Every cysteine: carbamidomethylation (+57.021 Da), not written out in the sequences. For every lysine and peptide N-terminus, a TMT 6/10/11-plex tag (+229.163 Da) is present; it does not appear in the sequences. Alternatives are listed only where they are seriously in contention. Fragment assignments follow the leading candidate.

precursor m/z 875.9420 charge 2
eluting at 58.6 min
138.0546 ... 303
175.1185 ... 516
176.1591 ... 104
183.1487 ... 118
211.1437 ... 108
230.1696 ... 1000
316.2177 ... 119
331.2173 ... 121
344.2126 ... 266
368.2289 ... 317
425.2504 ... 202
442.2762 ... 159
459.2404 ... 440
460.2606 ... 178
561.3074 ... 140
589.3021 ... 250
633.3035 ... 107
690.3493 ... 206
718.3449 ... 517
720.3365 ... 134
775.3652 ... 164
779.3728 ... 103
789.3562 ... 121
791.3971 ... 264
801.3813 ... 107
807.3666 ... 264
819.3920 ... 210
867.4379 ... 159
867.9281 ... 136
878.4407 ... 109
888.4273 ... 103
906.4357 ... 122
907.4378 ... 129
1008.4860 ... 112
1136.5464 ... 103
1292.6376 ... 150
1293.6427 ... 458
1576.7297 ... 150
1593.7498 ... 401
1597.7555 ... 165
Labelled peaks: 175.12 y1 | 230.17 whole tag | 316.22 a1 | 344.21 b1 | 368.23 y3-NH3 | 425.25 y4-NH3 | 442.28 y4 | 459.24 b2 | 633.30 b4 | 720.34 b5 | 779.37 a6 | 789.36 b6-H2O | 807.37 b6 | 878.44 a7 | 888.43 b7-H2O | 906.44 b7 | 907.44 b7 isotope | 1292.64 y13
Assignment: NDSSSSVTQSSGPLR
Probability: 99%
Formula: C67[13C]4H120N21[15N]O29
Theoretical neutral mass: 1749.8696 Da
Mass error: -0.1 ppm
Matched intensity: 49%
Observed mass: 1749.869 Da
Order not shown by the fragments: T8-S11, G12-L14

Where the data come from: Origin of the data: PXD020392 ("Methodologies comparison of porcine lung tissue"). The sample was prepared from Sus scrofa domesticus. Proteins were digested with trypsin. Precursors were fragmented using HCD; instrument: Orbitrap Fusion Lumos.